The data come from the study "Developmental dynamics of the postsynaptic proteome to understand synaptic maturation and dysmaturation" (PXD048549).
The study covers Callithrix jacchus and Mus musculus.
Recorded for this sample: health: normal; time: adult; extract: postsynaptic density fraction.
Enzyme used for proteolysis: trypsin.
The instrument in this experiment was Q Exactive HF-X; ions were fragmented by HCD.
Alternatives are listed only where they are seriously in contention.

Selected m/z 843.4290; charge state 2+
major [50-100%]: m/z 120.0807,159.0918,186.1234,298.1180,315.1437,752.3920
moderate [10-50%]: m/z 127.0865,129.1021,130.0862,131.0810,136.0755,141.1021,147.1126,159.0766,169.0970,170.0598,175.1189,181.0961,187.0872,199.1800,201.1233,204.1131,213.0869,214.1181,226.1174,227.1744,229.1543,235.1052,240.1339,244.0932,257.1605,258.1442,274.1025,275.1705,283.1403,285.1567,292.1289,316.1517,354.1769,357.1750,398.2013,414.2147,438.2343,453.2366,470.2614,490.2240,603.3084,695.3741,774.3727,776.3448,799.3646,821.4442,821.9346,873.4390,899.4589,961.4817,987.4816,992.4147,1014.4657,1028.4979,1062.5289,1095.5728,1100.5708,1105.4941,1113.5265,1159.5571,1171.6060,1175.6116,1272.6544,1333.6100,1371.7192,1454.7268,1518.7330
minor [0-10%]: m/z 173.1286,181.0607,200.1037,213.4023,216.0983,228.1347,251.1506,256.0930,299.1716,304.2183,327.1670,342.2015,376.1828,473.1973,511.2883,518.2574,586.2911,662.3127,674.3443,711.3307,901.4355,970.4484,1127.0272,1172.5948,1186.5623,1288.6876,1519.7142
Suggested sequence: WQVTAINVGNINNDK
Reliability: probable
PTMs: none
Precursor error: -5.8 ppm
Intensity explained: 32%
Backbone bonds with an ion: 11 of 14
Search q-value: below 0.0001
Residues whose order the peaks leave open: W1-Q2, G9-N10, N13-D14
Labelled peaks:
129.1021	y1-H2O
130.0862	y1-NH3
147.1126	y1
159.0918	imm(W)
285.1567	int(GNI)
298.1180	b2-NH3
299.1716	int(AIN)
315.1437	b2
376.1828	y3
414.2147	b3
473.1973	y4-NH3
490.2240	y4
586.2911	b5
603.3084	y5
774.3727	y7
873.4390	y8
970.4484	y9-NH3
987.4816	y9
1100.5708	y10
1171.6060	y11
1272.6544	y12
1371.7192	y13